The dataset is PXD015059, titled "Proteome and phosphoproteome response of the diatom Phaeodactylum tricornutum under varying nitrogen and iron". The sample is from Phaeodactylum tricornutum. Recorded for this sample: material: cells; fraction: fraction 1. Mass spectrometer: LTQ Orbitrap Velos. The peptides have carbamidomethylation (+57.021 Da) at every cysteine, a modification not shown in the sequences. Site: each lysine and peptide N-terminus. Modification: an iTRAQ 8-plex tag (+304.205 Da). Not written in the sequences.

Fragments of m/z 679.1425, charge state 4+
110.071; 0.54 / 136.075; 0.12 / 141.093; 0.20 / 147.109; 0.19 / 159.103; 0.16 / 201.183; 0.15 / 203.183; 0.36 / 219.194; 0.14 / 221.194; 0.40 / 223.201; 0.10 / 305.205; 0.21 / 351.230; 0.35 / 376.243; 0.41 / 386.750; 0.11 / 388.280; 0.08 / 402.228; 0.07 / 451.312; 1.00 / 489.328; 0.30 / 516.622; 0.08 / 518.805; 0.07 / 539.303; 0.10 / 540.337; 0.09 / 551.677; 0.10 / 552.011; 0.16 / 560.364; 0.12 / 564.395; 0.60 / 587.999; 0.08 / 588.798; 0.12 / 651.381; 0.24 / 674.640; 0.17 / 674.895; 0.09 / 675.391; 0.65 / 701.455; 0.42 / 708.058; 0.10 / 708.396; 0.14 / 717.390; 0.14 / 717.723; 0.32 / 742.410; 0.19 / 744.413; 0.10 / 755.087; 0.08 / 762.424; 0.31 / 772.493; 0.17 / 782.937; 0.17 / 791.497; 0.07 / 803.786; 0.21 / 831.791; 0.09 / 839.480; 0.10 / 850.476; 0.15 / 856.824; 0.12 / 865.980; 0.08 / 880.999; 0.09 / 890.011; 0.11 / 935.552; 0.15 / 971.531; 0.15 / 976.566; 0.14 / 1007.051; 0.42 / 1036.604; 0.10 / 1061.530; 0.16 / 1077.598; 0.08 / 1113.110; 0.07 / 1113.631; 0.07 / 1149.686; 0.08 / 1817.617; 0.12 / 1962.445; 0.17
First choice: AIADSPSDAKLTYAHIK
Assignment confidence: high
Other contenders: n/a
Mods: only the fixed ones
Calculated monoisotopic mass: 2712.5578 Da
Explained intensity: 72%
Annotation:
110.07	H immonium
136.08	Y immonium
305.21	intact tag
351.23	y3(2+)
376.24	b1
386.75	y4(2+)
451.31	y1
489.33	b2
518.81	y6(2+)
539.30	y14(4+)
551.68	y9(3+)
552.01	y9(3+) 13C
560.36	b3
564.40	y2
651.38	y12(3+)
674.64	precursor-18(4+)
674.90	precursor-18(4+) 13C
675.39	b4
701.46	y3
717.39	b15(3+)
717.72	b15(3+) 13C
742.41	y15(3+)
744.41	b5-18
755.09	b16(3+)
762.42	b5
772.49	y4
782.94	b10(2+)
791.50	y8(2+)
839.48	b11(2+)
881.00	b12-18(2+)
890.01	b12(2+)
935.55	y5
971.53	b13(2+)
976.57	y12(2+)
1007.05	b14(2+)
1036.60	y6
1061.53	b8
1077.60	y14(2+)
1113.11	y15(2+)
1149.69	y7